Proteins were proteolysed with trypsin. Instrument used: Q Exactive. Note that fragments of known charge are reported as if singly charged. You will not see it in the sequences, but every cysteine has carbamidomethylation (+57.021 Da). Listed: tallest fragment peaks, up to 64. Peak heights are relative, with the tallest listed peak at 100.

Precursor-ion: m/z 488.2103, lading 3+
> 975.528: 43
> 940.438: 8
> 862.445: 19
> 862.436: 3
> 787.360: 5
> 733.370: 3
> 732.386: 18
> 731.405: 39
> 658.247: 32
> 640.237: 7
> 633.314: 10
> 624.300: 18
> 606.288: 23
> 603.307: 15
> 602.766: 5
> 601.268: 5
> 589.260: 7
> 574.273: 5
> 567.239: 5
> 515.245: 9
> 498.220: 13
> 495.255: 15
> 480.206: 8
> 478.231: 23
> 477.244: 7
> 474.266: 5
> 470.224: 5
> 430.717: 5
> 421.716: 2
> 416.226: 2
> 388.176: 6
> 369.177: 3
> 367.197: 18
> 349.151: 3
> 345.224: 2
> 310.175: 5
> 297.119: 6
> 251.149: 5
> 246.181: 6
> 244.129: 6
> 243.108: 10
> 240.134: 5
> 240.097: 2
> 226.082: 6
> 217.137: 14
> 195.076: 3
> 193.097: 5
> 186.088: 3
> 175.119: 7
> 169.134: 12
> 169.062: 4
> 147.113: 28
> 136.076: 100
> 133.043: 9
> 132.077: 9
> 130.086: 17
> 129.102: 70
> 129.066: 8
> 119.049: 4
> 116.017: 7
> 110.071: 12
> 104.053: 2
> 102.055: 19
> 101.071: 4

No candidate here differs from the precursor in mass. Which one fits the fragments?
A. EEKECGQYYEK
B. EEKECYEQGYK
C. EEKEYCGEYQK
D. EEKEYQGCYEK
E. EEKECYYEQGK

B, peptide EEKECYEQGYK.

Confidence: almost certain
Assignments: y1+ 147.113 | y2+ 310.175 | y3+ 367.197 | y4+ 495.255 | y5+ 624.300 | y6+ 787.360 | y9++ 602.766 | y1-H2O+ 129.102 | y1-NH3+ 130.086 | y4-H2O+ 477.244 | y4-NH3+ 478.231 | y5-H2O+ 606.288 | b3-H2O+ 369.177 | b4-H2O+ 498.220 | b5-H2O+ 658.247 | a1+ 102.055 | int. QG 186.088 | int. QGY 349.151 | imm(Q) 101.071 | imm(C(cam)) 133.043 | imm(Y) 136.076